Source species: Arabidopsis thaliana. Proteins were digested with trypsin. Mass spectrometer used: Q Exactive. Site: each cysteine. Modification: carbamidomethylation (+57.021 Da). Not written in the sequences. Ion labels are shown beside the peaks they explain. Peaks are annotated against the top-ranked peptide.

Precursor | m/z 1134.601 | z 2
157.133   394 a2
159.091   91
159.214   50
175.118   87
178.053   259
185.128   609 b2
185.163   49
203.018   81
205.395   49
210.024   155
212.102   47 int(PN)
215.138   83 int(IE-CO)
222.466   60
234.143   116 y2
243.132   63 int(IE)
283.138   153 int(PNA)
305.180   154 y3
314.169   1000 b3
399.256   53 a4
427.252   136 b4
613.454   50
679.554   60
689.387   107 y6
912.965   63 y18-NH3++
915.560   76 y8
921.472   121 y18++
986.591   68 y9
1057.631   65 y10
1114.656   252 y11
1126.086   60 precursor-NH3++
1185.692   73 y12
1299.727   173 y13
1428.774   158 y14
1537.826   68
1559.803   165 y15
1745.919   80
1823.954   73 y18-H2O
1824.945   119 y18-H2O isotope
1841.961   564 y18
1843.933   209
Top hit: AIELPNAMENAGAALIREVASK
Chance of being right: 99%
Formula: C97H166N28O32S
Theoretical neutral mass: 2267.1944 Da
Share of listed intensity explained: 79%
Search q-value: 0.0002
Observed mass: 2267.187 Da
Residues the ladder does not order: A1-I2, P5-A7, R17-V19, S21-K22